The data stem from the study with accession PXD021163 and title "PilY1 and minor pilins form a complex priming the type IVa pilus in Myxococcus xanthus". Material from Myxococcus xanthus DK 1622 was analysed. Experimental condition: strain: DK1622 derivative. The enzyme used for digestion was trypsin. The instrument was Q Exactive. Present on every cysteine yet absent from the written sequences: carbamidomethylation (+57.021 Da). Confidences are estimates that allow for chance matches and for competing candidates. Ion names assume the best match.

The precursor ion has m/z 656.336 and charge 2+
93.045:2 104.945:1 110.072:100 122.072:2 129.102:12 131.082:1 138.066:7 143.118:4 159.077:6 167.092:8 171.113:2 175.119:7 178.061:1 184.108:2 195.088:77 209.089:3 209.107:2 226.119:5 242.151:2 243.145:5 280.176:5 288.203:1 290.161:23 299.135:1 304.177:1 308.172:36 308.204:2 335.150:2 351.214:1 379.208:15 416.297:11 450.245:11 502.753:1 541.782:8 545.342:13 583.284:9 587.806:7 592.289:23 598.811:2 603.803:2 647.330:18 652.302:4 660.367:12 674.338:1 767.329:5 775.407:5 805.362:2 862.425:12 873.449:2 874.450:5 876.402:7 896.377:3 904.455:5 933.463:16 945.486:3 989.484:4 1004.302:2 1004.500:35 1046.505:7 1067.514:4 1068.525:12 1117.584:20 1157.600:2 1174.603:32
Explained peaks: 110.072 immonium H, 129.102 y1-H2O, 131.082 int. AS-CO, 143.118 int. GI-CO, 159.077 int. AS, 167.092 a2, 171.113 int. GI, 195.088 b2, 242.151 int. GIA, 280.176 a3, 290.161 b3-H2O, 308.172 b3, 351.214 a4, 379.208 b4, 416.297 y3, 450.245 b5, 502.753 y9^2, 545.342 y4, 583.284 b11^2, 587.806 y11^2, 647.330 precursor-H2O^2, 652.302 b7, 660.367 y5, 767.329 b8, 862.425 y7, 896.377 b9, 933.463 y8, 1004.500 y9, 1117.584 y10, 1174.603 y11
Top hit: HGIAASDDELRK
Confidence in the match: 99%
Calculated monoisotopic mass: 1310.6579 Da; Backbone bonds with an ion: 9 of 11; Source protein: Periplasmic chaperone PpiD (MXAN_2644, Q1D910); Organism: Myxococcus xanthus; Precursor neutral mass: 1310.657 Da; Stretches of unproven order: S6-D7, L10-R11